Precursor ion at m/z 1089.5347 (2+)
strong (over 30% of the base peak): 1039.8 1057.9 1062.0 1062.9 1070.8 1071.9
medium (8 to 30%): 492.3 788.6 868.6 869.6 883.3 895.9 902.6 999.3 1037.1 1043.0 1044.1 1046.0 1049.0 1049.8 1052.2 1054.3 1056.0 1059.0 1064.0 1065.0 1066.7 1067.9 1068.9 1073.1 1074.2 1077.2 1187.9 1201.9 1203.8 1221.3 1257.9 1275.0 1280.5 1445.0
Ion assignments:
y10	1203.8
y18(2+)	1039.8
Candidate: VTALM[Oxidation]SDQIDDDLDVDKLR - 0.60 or something else - 0.40
Precursor neutral mass: 2177.055 Da

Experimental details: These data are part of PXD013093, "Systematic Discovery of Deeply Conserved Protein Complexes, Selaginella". Origin (species): Selaginella moellendorffii. Sample conditions: run type: fraction series; material: green tissue; extract: native protein extract, size exclusion chromatography; fraction: SEC fraction 20. Digestion enzyme: trypsin. Acquisition instrument: Orbitrap Fusion Lumos. Fragment masses are of low resolution, good to about 0.5 m/z.